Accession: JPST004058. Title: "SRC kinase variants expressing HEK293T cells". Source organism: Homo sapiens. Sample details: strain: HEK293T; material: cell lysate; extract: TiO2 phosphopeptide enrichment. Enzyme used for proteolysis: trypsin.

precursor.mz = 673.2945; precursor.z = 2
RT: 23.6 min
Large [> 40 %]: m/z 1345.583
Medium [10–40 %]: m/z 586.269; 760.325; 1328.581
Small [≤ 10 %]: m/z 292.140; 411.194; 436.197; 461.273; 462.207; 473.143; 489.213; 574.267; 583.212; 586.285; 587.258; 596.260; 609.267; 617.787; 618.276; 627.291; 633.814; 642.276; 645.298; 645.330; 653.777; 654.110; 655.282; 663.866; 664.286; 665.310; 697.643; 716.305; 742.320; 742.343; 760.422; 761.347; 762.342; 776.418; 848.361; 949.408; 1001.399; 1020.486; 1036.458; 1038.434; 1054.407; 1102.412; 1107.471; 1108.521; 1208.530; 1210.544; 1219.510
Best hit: HTASTFDPY(ph)VK
Estimated confidence: 0.99
Error: -0.5 ppm | Share of listed intensity explained: 70% | Backbone bonds with an ion: 8 of 10 | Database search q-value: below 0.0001 | Source protein: Rho guanine nucleotide exchange factor 26 (ARHGEF26, Q96DR7) | Organism: Homo sapiens | Stretches of unproven order: Y9-K11
Explained peaks:
- 489.21: y3
- 586.27: y4
- 848.36: y6
- 949.41: y7
- 1036.46: y8
- 1107.47: y9
- 1208.53: y10
- 645.30: b6
- 760.33: b7
- 596.26: y10-NH3(2+)
- 292.14: b3-H2O
- 627.29: b6-H2O
- 742.32: b7-H2O
- 664.29: p-H2O(2+)
- 1345.58: p